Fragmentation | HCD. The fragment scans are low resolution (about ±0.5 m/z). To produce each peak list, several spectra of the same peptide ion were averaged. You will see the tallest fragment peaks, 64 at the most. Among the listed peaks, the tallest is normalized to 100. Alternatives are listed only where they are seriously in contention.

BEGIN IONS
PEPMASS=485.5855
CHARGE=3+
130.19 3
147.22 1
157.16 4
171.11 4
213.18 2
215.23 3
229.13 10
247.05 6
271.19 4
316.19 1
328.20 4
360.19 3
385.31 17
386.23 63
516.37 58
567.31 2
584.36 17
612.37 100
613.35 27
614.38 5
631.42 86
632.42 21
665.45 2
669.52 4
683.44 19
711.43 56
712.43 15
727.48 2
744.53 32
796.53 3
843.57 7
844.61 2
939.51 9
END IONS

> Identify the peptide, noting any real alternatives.
RNDPEVIDMLPR (0.99)

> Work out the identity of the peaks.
{"y1-H2O": 157.16, "b2": 271.19, "y3": 385.31, "b3": 386.23, "y4": 516.37, "b5": 612.37, "y5": 631.42, "y5 13C": 632.42, "a6": 683.44, "b6": 711.43, "b6 13C": 712.43, "y6": 744.53, "y7": 843.57, "y7 13C": 844.61, "b8": 939.51}